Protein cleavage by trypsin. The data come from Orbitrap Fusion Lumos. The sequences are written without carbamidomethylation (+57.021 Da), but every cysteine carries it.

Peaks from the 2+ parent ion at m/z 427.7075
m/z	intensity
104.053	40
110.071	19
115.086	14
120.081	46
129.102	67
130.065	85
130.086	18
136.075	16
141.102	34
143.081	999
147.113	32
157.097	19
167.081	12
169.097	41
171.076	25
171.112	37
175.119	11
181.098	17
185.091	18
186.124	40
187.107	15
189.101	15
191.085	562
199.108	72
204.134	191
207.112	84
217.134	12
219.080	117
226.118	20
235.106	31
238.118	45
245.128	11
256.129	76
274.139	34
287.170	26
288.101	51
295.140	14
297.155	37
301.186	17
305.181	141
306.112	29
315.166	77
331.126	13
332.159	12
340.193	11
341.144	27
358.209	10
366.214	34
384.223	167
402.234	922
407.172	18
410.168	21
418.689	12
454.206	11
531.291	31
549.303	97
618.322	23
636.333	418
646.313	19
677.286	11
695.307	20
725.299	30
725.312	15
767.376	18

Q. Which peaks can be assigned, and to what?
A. 147.113 (y1 +K), 204.134 (y2 +G), 305.181 (y3 +T), 402.234 (y4 +P), 549.303 (y5 +F), 636.333 (y6 +S), 767.376 (y7 +M), 219.080 (b2 +SM), 306.112 (b3 +S), 129.102 (y1-H2O), 130.086 (y1-NH3), 186.124 (y2-H2O), 187.107 (y2-NH3), 287.170 (y3-H2O), 384.223 (y4-H2O), 531.291 (y5-H2O), 618.322 (y6-H2O), 288.101 (b3-H2O), 191.085 (a2), 171.112 (int(PT-CO)), 181.098 (int(PT-H2O)), 199.108 (int(PT)), 207.112 (int(SF-CO)), 217.134 (int(FP-CO)), 235.106 (int(SF)), 238.118 (int(PTG-H2O)), 245.128 (int(FP)), 256.129 (int(PTG)), 332.159 (int(SFP)), 104.053 (imm. M), 120.081 (imm. F)

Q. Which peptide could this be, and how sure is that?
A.
- SMSFPTGK - 0.99

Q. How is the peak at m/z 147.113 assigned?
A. What appears at m/z 147.113 is y1, namely the last residue (K), charge 1+.